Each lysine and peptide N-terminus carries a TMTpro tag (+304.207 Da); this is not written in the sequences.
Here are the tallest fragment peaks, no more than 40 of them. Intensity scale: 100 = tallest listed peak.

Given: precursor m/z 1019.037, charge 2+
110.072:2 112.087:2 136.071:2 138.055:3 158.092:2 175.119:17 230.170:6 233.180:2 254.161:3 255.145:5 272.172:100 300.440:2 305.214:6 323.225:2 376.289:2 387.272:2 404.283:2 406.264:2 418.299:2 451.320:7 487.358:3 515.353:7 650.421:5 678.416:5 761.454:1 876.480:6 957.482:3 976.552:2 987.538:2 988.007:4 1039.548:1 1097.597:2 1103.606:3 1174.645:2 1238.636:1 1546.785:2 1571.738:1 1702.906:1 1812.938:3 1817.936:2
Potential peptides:
1) PLYM(+15.99)DVQATTPLDPR 0.99
Monoisotopic mass: 2036.0573 Da | Intensity explained: 76% | Cleavages seen: 7 of 14 | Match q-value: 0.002 | Protein: Cysteine desulfurase (NFS1, Q9Y697) | Taxon: Homo sapiens | Precursor neutral mass: 2036.059 Da | Order not fixed by the main ion series: P1-L2, M4-D5, Q7-A8, T9-D13
What each peak is: y1 = 175.12, y2 = 272.17, y10 = 1097.60, b2 = 515.35, b3 = 678.42, b6 = 1039.55, b8 = 1238.64, y1-17 = 158.09, y2-18 = 254.16, y2-17 = 255.15, b4-64 = 761.45, b5-64 = 876.48, b7-64 = 1103.61, b8-64 = 1174.65, a2 = 487.36, a3 = 650.42, R-17 immonium = 112.09, cleaved tag = 305.21

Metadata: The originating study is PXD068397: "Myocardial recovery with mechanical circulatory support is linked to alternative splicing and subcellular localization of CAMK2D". Taxon: Homo sapiens. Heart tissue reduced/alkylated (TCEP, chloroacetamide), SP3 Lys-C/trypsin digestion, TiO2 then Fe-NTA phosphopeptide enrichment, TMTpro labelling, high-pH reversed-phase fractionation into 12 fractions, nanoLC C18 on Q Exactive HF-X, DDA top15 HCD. The enzyme used for digestion was trypsin. Instrument of acquisition: Q Exactive HF-X. These are deconvoluted peaks, so an ion of higher charge, the precursor included, can appear at its 1+ m/z.